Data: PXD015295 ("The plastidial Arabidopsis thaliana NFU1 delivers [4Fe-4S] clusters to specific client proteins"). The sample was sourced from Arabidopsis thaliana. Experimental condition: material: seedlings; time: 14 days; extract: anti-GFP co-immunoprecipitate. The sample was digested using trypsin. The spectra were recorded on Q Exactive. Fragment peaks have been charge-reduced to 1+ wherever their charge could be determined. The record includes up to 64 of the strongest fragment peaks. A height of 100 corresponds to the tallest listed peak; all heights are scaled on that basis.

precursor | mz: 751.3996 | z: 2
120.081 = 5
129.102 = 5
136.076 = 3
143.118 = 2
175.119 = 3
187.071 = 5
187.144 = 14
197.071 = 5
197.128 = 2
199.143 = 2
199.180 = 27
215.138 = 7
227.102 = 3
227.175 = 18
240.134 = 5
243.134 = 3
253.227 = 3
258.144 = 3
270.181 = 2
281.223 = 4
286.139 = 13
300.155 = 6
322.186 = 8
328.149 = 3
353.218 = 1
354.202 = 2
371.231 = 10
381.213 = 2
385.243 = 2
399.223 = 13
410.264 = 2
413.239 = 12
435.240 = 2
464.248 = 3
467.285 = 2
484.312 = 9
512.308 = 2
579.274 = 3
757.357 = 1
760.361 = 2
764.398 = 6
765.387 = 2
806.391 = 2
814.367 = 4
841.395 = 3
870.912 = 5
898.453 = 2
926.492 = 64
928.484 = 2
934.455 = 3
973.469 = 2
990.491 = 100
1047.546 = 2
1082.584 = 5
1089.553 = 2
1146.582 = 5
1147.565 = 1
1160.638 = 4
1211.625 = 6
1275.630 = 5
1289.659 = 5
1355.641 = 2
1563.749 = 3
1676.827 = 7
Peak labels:
y8	990.491
y8-CH4SO	926.492
a2	199.180
b2	227.175
internal TL-CO	187.144
internal EGV	286.139
internal IEGV	399.223
b4	413.239
a5	484.312
internal TL	215.138
y6	764.398
internal IEG	300.155
y11-CH4SO	1211.625
internal EG	187.071
y10	1146.582
y10-CH4SO	1082.584
y11	1275.630
internal IE	243.134
internal PET	328.149
y1	175.119
internal PE	227.102
y3	435.240
y9	1089.553
a4	385.243
b5	512.308
y8-NH3	973.469
internal VP	197.128
Hits:
1. LIEGVPETLDM(+15.99)LR - very strong, 99%
Molecular formula: C65H112N16O22S | Monoisotopic mass: 1500.7858 Da | Error: -0.8 ppm | Share of listed intensity explained: 74%